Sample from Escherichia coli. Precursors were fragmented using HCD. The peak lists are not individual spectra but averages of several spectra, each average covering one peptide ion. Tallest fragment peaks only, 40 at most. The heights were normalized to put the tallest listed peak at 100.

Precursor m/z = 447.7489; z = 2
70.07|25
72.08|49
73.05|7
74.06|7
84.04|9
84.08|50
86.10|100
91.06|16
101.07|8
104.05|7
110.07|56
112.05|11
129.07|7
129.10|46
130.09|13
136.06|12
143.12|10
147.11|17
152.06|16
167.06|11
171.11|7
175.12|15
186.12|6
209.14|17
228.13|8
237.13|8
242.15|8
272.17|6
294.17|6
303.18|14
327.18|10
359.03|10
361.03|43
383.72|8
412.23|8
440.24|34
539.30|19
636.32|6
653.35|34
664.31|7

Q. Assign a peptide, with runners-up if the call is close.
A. AGLNVHRQ (0.99)

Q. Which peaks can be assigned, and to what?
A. Imm-V = 72.08 | Imm-Q-NH3 = 84.04 | Imm-L/I = 86.10 | a2 = 101.07 | Imm-H = 110.07 | b2 = 129.07 | internal-GL-CO = 143.12 | internal-GL = 171.11 | internal-VH-CO = 209.14 | internal-LN = 228.13 | internal-VH = 237.13 | b3 = 242.15 | internal-HR = 294.17 | y2 = 303.18 | y5^2 = 327.18 | y6^2 = 383.72 | y7^2 = 412.23 | y3 = 440.24 | y4 = 539.30 | y5-NH3 = 636.32 | y5 = 653.35

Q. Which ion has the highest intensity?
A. m/z 86.10, ion Imm-L/I, the immonium ion of leucine or isoleucine.

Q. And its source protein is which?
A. NADP-dependent 3-hydroxy acid dehydrogenase YdfG (ydfG, P39831), residues 241 to 248.